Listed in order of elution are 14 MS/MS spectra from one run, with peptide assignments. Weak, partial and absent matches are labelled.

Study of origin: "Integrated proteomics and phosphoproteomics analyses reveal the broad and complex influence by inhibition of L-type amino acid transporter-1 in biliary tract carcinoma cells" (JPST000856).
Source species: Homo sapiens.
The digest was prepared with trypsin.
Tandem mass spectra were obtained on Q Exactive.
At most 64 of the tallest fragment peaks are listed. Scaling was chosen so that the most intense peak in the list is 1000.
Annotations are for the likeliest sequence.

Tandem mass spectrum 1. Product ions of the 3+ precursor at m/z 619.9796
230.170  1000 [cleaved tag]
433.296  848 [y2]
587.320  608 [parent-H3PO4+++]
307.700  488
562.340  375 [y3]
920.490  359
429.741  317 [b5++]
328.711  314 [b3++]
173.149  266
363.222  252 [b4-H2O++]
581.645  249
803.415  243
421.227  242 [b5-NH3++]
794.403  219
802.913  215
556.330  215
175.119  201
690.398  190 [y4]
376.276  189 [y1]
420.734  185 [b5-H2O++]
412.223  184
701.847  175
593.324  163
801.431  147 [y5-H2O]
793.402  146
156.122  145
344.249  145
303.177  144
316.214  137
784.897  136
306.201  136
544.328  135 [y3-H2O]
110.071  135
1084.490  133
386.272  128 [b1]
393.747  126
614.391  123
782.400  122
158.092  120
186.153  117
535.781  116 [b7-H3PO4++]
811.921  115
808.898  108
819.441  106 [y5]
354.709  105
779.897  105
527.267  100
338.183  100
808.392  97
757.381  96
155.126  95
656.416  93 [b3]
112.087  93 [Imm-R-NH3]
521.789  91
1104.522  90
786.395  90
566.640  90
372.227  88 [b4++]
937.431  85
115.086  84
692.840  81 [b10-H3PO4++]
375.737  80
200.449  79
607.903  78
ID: (+229.16)-RNRSDT(+79.97)EQEGK(+229.16) - 55%; or (+229.16)-RNRS(+79.97)DTEQEGK(+229.16) - 40%
The fragments leave the site open.

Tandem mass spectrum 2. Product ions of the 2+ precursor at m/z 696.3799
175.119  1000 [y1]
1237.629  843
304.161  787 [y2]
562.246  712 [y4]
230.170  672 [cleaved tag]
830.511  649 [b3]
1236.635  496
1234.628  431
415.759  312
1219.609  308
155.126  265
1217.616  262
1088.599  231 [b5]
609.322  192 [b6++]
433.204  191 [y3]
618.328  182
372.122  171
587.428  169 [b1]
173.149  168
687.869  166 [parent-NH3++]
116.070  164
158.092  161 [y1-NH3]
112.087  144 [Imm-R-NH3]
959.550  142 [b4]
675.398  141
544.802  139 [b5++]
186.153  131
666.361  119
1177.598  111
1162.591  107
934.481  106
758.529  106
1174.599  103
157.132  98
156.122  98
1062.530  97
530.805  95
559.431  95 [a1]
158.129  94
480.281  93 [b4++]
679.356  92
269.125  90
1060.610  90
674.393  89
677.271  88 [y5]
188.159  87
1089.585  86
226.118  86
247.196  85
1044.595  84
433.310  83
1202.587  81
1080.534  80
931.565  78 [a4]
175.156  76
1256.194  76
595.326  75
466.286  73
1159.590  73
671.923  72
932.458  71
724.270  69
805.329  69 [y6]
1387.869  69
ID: (+229.16)-K(+229.16)QDEEER - 99%

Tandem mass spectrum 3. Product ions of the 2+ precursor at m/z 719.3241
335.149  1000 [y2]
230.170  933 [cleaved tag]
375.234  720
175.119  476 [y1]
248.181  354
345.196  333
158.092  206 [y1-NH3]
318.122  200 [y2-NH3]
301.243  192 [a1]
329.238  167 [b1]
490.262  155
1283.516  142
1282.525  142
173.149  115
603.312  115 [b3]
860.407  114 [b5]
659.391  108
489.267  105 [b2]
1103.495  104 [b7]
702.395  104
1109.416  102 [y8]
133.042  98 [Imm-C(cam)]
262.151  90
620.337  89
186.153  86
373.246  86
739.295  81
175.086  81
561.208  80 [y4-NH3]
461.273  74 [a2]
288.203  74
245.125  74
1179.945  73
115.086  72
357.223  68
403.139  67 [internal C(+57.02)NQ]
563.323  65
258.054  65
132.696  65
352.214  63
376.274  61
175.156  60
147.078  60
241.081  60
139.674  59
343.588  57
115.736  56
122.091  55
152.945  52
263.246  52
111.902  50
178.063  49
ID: (+229.16)-VC(+57.02)NQEQDC(+57.02)R - 99%

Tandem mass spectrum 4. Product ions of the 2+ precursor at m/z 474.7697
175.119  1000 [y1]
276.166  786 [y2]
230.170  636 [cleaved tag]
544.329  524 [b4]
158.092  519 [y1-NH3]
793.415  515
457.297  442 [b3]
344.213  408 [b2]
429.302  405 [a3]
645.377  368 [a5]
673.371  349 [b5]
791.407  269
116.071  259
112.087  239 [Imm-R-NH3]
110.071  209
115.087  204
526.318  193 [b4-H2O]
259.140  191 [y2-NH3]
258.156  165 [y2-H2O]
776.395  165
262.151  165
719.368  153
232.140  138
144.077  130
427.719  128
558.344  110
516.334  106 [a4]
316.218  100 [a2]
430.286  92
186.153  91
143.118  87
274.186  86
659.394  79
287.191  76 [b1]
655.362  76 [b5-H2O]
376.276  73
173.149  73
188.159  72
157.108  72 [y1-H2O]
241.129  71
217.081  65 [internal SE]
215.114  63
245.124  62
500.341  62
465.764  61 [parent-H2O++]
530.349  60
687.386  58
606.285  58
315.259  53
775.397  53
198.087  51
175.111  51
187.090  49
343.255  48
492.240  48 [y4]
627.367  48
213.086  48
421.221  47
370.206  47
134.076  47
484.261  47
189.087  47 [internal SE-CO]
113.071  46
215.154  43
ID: (+229.16)-GGISETR - 99%

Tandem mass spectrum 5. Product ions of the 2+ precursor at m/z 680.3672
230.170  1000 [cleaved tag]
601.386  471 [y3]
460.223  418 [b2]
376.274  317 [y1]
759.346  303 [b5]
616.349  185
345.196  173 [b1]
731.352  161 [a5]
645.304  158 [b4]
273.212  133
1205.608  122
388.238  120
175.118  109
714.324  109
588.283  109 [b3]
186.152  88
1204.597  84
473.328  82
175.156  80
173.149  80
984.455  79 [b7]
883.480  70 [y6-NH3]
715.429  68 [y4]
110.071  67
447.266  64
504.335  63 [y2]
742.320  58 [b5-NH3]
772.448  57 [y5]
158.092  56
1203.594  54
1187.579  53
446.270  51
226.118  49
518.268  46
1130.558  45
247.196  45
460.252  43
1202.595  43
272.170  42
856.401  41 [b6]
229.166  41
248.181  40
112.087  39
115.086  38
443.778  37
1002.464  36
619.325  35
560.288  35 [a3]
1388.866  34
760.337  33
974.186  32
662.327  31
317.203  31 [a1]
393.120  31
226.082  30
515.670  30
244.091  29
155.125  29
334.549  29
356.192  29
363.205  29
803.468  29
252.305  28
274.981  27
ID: (+229.16)-DDQGNPQK(+229.16) - 99%

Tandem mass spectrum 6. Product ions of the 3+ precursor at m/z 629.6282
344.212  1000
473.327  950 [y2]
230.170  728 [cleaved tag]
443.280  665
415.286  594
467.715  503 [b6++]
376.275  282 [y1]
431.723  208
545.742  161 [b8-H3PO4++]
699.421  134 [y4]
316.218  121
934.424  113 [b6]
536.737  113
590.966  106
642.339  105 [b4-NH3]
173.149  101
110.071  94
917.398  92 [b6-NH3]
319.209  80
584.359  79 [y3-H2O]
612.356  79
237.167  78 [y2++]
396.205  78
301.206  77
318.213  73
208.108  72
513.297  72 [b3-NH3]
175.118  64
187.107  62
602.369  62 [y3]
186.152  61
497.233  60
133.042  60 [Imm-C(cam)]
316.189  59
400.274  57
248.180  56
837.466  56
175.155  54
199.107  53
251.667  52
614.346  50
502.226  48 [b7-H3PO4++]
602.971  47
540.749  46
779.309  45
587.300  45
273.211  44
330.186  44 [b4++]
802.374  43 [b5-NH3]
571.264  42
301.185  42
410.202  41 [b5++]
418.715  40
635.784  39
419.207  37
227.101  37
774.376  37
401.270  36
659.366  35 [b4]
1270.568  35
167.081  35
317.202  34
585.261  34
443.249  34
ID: (+229.16)-GRSEC(+57.02)DS(+79.97)SPEPK(+229.16) - 75%; or (+229.16)-GRSEC(+57.02)DSS(+79.97)PEPK(+229.16) - 20%
The fragments leave the site open.

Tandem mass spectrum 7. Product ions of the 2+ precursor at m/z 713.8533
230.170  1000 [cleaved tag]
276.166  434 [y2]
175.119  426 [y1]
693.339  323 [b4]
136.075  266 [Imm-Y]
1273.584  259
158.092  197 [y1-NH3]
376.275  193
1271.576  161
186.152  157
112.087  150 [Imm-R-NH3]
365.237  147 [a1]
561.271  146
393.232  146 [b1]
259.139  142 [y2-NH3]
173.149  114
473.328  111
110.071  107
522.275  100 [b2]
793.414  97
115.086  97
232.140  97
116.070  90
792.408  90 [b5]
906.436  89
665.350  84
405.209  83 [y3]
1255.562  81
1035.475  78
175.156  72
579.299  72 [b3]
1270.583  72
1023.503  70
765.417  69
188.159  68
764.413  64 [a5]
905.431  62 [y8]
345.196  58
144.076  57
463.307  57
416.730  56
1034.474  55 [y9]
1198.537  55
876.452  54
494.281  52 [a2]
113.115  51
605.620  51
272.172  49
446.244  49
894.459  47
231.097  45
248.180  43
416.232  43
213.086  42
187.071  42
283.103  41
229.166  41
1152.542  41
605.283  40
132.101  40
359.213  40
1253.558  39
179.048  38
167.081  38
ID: (+229.16)-YEGNVTEETR - 99%

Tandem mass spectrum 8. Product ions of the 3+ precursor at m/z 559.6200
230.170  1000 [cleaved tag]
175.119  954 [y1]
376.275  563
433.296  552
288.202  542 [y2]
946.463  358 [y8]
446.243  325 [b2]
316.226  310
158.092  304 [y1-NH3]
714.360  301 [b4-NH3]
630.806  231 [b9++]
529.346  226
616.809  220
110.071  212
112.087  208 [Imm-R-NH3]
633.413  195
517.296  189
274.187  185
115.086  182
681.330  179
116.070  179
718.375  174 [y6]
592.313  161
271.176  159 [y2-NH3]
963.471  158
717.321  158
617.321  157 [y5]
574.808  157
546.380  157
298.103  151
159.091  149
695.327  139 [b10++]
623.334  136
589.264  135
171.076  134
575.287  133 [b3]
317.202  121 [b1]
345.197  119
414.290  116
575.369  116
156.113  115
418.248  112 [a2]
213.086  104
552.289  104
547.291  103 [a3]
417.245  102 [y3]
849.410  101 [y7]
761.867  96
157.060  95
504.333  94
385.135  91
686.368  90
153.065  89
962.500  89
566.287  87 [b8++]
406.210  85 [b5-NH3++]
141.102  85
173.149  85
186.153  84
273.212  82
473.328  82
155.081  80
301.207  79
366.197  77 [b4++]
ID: (+229.16)-SEERPMTAEELR - 99%

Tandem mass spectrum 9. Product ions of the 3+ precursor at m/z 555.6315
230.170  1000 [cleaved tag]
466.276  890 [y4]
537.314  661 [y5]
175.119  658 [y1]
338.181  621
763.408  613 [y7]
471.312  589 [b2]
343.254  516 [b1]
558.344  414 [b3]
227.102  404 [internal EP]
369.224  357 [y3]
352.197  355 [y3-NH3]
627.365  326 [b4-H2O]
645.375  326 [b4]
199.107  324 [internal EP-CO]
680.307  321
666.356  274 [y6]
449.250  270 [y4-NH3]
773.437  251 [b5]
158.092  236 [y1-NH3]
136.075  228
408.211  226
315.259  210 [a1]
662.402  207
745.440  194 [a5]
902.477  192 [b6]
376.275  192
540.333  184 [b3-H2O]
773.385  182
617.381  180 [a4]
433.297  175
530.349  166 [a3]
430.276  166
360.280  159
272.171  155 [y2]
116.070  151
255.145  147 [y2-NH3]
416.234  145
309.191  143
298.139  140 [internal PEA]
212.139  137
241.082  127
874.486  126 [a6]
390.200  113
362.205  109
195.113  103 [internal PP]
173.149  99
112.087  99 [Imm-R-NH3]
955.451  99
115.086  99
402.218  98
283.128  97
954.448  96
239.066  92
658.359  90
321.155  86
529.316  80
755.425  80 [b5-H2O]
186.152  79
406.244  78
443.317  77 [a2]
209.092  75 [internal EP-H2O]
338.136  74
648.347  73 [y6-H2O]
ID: (+229.16)-LQSSQEPEAPPPR - 99%

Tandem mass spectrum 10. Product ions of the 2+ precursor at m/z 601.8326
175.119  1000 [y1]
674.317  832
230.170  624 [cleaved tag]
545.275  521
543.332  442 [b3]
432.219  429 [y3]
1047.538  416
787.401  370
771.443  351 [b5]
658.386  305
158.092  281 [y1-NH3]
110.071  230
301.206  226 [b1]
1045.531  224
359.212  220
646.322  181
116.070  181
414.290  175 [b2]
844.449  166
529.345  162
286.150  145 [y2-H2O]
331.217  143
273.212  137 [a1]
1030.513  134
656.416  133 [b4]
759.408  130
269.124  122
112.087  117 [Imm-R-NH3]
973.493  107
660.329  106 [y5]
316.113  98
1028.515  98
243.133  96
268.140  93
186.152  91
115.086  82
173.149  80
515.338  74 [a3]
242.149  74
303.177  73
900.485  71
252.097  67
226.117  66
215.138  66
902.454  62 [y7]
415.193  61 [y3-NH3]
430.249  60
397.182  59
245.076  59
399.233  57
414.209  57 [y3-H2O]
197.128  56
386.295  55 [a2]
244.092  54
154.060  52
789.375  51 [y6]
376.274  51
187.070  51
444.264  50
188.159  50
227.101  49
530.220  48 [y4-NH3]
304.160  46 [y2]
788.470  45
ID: (+229.16)-ALELDQER - 99%

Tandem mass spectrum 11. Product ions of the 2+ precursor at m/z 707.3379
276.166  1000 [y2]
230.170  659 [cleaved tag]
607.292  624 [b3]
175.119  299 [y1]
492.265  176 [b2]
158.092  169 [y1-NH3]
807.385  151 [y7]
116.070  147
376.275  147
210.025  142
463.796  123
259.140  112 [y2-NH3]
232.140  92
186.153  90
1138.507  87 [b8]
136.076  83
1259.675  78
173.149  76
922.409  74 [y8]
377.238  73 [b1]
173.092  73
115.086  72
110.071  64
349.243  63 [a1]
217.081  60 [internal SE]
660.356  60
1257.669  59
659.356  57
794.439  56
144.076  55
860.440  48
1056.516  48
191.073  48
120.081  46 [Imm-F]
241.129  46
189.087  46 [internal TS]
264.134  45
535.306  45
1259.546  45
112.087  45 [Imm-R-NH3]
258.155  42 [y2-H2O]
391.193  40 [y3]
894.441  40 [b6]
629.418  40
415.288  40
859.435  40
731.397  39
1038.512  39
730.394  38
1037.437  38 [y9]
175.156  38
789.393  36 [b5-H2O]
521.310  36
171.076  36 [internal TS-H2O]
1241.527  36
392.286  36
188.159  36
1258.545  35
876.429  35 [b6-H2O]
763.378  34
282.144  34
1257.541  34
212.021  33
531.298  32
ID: (+229.16)-FDDVTSEDTR - 99%

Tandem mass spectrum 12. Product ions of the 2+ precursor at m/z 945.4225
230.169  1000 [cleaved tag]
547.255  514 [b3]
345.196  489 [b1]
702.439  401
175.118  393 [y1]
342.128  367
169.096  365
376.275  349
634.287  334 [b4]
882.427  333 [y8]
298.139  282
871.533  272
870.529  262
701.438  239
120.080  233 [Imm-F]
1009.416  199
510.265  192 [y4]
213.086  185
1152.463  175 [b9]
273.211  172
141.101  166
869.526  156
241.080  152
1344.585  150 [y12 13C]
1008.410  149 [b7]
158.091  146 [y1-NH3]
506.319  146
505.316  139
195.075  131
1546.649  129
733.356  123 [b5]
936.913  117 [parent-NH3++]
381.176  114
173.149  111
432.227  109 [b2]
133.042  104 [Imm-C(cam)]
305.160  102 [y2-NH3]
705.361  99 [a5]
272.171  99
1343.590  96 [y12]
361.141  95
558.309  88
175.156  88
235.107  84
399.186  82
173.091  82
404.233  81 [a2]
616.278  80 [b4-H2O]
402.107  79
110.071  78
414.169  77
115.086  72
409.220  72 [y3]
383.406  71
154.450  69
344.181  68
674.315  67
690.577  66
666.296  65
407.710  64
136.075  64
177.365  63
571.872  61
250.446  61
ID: (+229.16)-DSDSVC(+57.02)DSGVETSFR - 99%

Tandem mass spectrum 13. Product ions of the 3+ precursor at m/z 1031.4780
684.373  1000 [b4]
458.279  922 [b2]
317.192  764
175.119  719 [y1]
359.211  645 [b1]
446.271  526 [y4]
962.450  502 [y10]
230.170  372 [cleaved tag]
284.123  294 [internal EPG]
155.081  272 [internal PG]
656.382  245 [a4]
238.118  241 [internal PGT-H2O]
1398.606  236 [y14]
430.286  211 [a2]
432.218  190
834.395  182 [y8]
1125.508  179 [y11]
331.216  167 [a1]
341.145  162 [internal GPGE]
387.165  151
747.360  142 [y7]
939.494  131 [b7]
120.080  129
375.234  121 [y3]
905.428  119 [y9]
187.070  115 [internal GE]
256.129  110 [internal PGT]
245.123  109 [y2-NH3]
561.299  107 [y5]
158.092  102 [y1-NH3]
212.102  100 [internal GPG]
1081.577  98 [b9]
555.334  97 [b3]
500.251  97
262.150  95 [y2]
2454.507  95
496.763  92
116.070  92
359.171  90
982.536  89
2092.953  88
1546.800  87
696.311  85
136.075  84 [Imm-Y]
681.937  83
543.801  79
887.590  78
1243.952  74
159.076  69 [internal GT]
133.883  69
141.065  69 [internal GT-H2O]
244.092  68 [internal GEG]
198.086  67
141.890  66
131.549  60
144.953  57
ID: (+229.16)-EVPEPGTAASGPGEGEGSEYGASGEDALSR - 99%

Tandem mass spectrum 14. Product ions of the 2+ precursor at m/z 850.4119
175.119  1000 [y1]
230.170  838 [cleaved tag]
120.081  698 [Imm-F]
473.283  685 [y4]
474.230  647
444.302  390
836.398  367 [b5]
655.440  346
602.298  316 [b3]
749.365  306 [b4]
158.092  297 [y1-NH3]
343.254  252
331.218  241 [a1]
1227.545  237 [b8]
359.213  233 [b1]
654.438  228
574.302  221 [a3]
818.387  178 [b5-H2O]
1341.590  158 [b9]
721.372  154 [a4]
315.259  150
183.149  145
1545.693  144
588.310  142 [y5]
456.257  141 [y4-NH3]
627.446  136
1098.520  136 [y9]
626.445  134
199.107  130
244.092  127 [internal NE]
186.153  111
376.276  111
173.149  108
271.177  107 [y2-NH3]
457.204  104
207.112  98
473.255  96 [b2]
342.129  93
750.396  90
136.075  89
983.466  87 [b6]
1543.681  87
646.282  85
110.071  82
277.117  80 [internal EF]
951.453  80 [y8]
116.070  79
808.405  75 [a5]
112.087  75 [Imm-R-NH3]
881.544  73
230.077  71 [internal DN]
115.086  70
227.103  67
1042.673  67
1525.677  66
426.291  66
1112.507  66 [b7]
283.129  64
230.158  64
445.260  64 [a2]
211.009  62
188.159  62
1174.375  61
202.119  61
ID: (+229.16)-ENEFSFEDNAIR - 99%